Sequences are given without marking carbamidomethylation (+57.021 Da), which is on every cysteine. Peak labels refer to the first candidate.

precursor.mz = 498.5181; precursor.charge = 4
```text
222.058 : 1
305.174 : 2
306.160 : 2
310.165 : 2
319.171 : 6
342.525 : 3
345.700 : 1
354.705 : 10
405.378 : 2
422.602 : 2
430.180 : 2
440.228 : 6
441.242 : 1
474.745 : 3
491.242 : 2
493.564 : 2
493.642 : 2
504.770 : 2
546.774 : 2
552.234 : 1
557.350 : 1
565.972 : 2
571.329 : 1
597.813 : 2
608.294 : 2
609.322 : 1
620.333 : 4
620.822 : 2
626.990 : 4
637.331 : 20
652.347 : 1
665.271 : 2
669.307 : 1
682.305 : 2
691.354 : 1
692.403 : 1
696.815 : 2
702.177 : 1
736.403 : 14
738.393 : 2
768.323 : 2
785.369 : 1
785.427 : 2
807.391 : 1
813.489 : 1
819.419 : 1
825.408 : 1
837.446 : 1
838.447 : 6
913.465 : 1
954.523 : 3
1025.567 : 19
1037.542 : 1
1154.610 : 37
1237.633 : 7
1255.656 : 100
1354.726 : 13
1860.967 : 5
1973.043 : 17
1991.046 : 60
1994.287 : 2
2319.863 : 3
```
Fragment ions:
954.523  y7
1025.567  y8 +A
342.525  y8+++
1154.610  y9 +E
1255.656  y10 +T
1354.726  y11 +V
637.331  b5
319.171  b5++
736.403  b6 +V
837.446  b7 +T
1037.542  b9 +EA
504.770  y8-NH3++
1237.633  y10-H2O
1860.967  y15-NH3
310.165  b5-H2O++
474.745  b8-H2O++
1991.046  prec
Possible peptides:
- IHGDK(+86.04)VTEALRPFHER - 40%
- another sequence or form - 60%

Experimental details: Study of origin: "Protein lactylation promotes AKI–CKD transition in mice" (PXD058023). The specimen is from Mus musculus. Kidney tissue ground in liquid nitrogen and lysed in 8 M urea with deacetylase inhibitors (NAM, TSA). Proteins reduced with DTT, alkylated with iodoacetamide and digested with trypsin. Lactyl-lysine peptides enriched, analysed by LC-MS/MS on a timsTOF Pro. Sample details: material: kidney. Cleavage enzyme: trypsin. The mass spectrometer was timsTOF Pro. Note that fragments of known charge are reported as if singly charged.